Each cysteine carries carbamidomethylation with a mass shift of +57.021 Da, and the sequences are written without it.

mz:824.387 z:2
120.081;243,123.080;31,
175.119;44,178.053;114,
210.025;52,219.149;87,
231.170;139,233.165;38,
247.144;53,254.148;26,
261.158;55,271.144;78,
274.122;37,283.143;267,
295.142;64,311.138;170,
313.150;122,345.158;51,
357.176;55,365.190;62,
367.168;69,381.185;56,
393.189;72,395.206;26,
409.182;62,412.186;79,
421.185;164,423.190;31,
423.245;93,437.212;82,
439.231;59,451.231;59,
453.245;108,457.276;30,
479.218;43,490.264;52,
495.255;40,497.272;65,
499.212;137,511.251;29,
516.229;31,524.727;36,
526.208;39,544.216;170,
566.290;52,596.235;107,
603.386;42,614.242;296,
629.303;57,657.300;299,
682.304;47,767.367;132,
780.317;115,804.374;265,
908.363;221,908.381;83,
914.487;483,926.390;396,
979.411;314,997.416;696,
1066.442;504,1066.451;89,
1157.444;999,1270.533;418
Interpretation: FYTSDPSQACLFVL
Certainty: high, 99%
Runners-up: none in contention
Molecular formula: C76H110N16O23S
From protein: Exostosin-1 (EXT1, Q16394)
Position in protein: 143-156
Species: Homo sapiens
Peptide ends: one end was not made by the enzyme
Identified fragments: 1157.444 (b10) | 997.416 (b9) | 1270.533 (b11) | 926.390 (b8) | 979.411 (b9-H2O) | 657.300 (internal-PSQACL) | 614.242 (b5) | 283.143 (a2) | 120.081 (imm. F) | 544.216 (internal-PSQAC) | 311.138 (b2) | 421.185 (internal-CLF) | 231.170 (y2) | 499.212 (b4) | 313.150 (internal-PSQ) | 780.317 (b7-H2O) | 596.235 (b5-H2O) | 219.149 (internal-FV-CO) | 908.381 (b8-H2O) | 412.186 (b3) | 261.158 (internal-LF) | 247.144 (internal-FV) | 345.158 (internal-ACL) | 233.165 (internal-LF-CO) | 274.122 (internal-CL)

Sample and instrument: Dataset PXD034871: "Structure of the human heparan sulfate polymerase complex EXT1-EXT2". Biological source: Homo sapiens. Sample conditions: strain: FreeStyle 293-F; material: purified recombinant protein complex (EXT1-EXT2); genotype: co-expression of N-terminally truncated EXT1 and EXT2 (His-tagged, secreted); extract: in-gel trypsin digest. The proteins were cleaved with trypsin. For these measurements the instrument was Q Exactive.